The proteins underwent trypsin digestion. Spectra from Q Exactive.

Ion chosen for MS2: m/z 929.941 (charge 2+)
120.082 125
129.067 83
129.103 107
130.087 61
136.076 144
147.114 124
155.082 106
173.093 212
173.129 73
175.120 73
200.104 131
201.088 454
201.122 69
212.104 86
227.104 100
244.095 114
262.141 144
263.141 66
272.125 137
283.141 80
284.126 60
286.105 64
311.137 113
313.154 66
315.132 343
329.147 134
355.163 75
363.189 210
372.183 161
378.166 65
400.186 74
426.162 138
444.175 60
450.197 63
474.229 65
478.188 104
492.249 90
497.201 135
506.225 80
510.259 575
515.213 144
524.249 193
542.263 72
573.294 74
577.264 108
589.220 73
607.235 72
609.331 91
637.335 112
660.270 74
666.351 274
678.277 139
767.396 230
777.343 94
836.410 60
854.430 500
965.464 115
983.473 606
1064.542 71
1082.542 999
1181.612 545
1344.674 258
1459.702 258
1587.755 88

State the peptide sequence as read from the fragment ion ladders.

The 2+ precursor ion, m/z 929.941, has neutral mass 1857.867 Da.

y-ion ladder, read starting at the C-terminus, from H2O plus a proton (19.018):
y1 147.114: +128.096 = K
y2 262.141: +115.027 = D
y3 363.189: +101.048 = T
y4 510.259: +147.070 = F
y5 609.331: +99.072 = V
y6 666.351: +57.020 = G
y7 767.396: +101.045 = T
y8 854.430: +87.034 = S
y9 983.473: +129.043 = E
y10 1082.542: +99.069 = V
y11 1181.612: +99.070 = V
y12 1344.674: +163.062 = Y
y13 1459.702: +115.028 = D
y ion 1587.755: +128.053 = a gap (could be Q, or A + G, in either order)
Spacing between the final y ion and MH+: 271.12 = a gap (could be D + R, in either order)

Take a proton (1.007) as the start and read the b series from the N-terminus:
b2 201.088: +200.081 = a gap (could be A + E, in either order)
b3 272.125: +71.037 = A
b4 329.147: +57.022 = G
b5 400.186: +71.039 = A
b6 515.213: +115.027 = D
b7 678.277: +163.064 = Y
b8 777.343: +99.066 = V

Sequence with mass gaps: <gap 200.081>AGADYVVESTGVFTDK.

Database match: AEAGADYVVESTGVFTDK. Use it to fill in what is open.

200.081 Da is AE, whose residues add up to 200.080.
Calculated mass 1857.863 Da; observed 1857.867 Da.

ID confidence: 0.99
Fragment ions:
- 147.114: y1
- 262.141: y2
- 363.189: y3
- 510.259: y4
- 609.331: y5
- 666.351: y6
- 767.396: y7
- 854.430: y8
- 983.473: y9
- 1082.542: y10
- 1181.612: y11
- 1344.674: y12
- 1459.702: y13
- 1587.755: y15
- 201.088: b2
- 272.125: b3
- 329.147: b4
- 400.186: b5
- 515.213: b6
- 678.277: b7
- 777.343: b8
- 129.103: y1-H2O
- 130.087: y1-NH3
- 492.249: y4-H2O
- 965.464: y9-H2O
- 311.137: b4-H2O
- 497.201: b6-H2O
- 660.270: b7-H2O
- 173.093: a2
- 129.067: internal AG
- 200.104: internal AGA
- 244.095: internal GAD
- 263.141: internal YV
- 315.132: internal AGAD
- 378.166: internal DYV
- 120.082: Imm-F
- 136.076: Imm-Y